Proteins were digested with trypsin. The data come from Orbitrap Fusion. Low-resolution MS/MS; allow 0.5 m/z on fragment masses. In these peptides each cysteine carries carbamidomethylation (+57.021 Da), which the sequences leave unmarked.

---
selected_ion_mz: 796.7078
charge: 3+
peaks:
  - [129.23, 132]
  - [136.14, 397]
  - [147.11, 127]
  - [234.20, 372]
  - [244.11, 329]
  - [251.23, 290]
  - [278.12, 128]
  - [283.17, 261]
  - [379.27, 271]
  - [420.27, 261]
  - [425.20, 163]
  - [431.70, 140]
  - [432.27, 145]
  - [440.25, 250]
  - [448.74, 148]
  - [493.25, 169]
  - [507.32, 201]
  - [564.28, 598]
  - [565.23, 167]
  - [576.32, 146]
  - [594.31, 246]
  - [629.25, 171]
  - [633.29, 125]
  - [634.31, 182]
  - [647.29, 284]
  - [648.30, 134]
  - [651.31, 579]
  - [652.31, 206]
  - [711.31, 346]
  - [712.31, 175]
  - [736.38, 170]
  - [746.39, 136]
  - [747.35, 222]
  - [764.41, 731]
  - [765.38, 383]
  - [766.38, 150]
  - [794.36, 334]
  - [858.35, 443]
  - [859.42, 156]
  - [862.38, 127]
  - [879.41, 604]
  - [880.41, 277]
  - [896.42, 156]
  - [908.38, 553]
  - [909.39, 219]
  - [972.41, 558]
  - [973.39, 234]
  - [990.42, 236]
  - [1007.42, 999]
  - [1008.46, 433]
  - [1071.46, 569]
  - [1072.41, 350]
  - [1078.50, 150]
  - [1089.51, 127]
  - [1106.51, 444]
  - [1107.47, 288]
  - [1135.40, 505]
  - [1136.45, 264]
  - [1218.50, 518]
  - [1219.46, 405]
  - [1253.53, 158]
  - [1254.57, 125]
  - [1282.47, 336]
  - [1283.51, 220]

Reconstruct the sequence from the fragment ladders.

At charge 3+, a precursor m/z of 796.7078 gives a neutral mass of 2387.102 Da.

The y ladder begins at 19.018 (water plus a proton) and is read from the C-terminus:
y1 147.11: +128.09 = K/Q
y2 234.20: +87.09 = S
y3 420.27: +186.07 = W
y4 507.32: +87.05 = S
y5 564.28: +56.96 = G
y6 711.31: +147.03 = possibly F, or M(+15.99)
y7 858.35: +147.04 = F
y8 972.41: +114.06 = N
y9 1135.40: +162.99 = Y
y10 1282.47: +147.07 = F
Intact peptide (MH+) less the final y ion: 1105.64 = residues not identified by this step

b ladder, starting at 1.007 for a proton, read from the N-terminus:
b2 251.23: +250.22 = a gap (could be H + L/I, or S + Y, in either order)
b3 379.27: +128.04 = K/Q
b4 493.25: +113.98 = N
b5 594.31: +101.06 = T
b6 651.31: +57.00 = G
b7 764.41: +113.10 = L/I
b8 879.41: +115.00 = D
b9 1007.42: +128.01 = K/Q
b10 1106.51: +99.09 = V
b11 1253.53: +147.02 = F

Sequence with mass gaps: [250.22 Da](K/Q)NTGLD(K/Q)VFYNF[147.03 Da]GSWS(K/Q). L = Leu or Ile.

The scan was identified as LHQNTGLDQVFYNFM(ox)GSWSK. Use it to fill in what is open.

LH accounts for the 250.22 gap (calc. 250.143).
M(ox) accounts for the 147.03 gap (calc. 147.035).
Its calculated mass is 2387.100 Da, and the precursor gives 2387.102.

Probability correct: 99%
Peaks accounted for: imm(Y) at 136.14, y1 at 147.11, y2 at 234.20, b2 at 251.23, b3 at 379.27, y3 at 420.27, b8²⁺ at 440.25, b4 at 493.25, y4 at 507.32, y5 at 564.28, y5 iso1 at 565.23, b5-H2O at 576.32, b5 at 594.31, b6-NH3 at 634.31, b6 at 651.31, b6 iso1 at 652.31, y6 at 711.31, y6 iso1 at 712.31, a7 at 736.38, b7-H2O or y12-H2O²⁺ at 746.39, b7-NH3 at 747.35, b7 at 764.41, b7 iso1 at 765.38, y7 at 858.35, y7 iso1 at 859.42, b8-NH3 at 862.38, b8 at 879.41, b8 iso1 at 880.41, y8 at 972.41, y8 iso1 at 973.39, b9-NH3 at 990.42, b9 at 1007.42, b9 iso1 at 1008.46, b10-NH3 at 1089.51, b10 at 1106.51, b10 iso1 at 1107.47, y9 at 1135.40, y9 iso1 at 1136.45, b11 at 1253.53, b11 iso1 at 1254.57, y10 at 1282.47, y10 iso1 at 1283.51